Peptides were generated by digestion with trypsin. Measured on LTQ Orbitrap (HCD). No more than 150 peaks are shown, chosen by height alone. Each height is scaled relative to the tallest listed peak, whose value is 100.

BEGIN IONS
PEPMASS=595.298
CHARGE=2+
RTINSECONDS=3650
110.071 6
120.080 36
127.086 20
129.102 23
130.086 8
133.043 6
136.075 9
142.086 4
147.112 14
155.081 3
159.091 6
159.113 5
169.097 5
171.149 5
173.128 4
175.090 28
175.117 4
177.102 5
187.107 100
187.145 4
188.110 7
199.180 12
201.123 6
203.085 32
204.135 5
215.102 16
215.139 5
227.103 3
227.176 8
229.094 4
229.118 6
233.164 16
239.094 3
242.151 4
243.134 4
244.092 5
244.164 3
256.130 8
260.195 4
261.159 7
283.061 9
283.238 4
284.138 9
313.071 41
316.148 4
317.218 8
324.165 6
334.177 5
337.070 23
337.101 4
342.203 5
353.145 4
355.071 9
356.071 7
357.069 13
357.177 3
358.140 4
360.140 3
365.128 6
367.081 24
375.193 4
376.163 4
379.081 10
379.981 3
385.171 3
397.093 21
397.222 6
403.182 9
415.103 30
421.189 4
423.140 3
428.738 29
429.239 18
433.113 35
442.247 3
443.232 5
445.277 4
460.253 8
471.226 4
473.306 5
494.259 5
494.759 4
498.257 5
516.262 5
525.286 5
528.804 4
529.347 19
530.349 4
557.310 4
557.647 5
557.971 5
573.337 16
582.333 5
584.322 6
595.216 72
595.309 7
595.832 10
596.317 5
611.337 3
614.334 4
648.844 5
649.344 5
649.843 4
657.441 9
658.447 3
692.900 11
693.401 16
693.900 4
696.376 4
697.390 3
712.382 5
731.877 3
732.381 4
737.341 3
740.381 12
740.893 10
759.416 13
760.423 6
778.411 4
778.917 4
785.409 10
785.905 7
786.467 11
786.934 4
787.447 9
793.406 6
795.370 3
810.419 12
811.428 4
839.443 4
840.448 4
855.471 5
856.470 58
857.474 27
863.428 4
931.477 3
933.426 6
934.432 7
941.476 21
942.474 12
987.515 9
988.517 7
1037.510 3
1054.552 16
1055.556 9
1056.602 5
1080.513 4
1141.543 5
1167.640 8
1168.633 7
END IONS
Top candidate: AMMPWIQANK (99%)
PTMs: none
Calculated monoisotopic mass: 1188.5784 Da
Matched intensity: 23%
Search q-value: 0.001
Interpreted peaks:
856.47  y7
203.09  b2
428.74  y7++
175.09  a2
857.47  y7 isotope
129.10  y1-H2O
429.24  y7++ isotope
573.34  y5
147.11  y1
759.42  y6
987.52  y8
460.25  y4
130.09  y1-NH3
988.52  y8 isotope
261.16  y2
760.42  y6 isotope
159.09  imm W
397.22  int(PWI)
494.26  y8++
596.32  int(PWIQA)
525.29  int(PWIQ)
494.76  y8++ isotope
839.44  y7-NH3
840.45  y7-NH3 isotope
360.14  int(MMP)